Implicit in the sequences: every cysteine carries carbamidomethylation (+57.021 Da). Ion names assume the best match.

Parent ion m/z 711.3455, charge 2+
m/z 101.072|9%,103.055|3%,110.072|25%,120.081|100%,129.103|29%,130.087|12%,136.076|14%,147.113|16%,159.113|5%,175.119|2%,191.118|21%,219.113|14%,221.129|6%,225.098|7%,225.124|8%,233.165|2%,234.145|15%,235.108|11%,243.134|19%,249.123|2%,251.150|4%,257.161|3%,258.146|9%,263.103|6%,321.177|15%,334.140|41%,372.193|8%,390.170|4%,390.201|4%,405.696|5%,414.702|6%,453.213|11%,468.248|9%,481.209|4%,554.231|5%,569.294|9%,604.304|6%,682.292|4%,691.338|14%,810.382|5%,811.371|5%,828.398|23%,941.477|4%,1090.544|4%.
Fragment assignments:
147.113 → y1 +K
604.304 → y5
691.338 → y6 +S
828.398 → y7 +H
414.702 → y7++
941.477 → y8 +I
219.113 → b2 +FA
334.140 → b3 +D
481.209 → b4 +F
453.213 → b8++
129.103 → y1-H2O
130.087 → y1-NH3
257.161 → y2-H2O
258.146 → y2-NH3
810.382 → y7-H2O
811.371 → y7-NH3
405.696 → y7-H2O++
191.118 → a2
225.098 → int. HS
235.108 → int. DF-CO
251.150 → int. IH
263.103 → int. DF
101.072 → Imm-Q
110.072 → Imm-H
120.081 → Imm-F
Call: FADFIHSSNQQK
Chance of being right: 99%
Modified residues: none | Elemental formula: C63H92N18O20 | Matched intensity: 74% | Backbone bonds with an ion: 8 of 11 | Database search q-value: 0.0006 | Protein match: Alpha-2-macroglobulin (A2M, F6QAD8) | Species: Equus caballus

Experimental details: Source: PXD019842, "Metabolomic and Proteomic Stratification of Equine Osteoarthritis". Organism(s): Equus caballus. Sample conditions: material: synovial fluid; extract: ProteoMiner depleted. Cleaved with trypsin. Recorded on Q Exactive.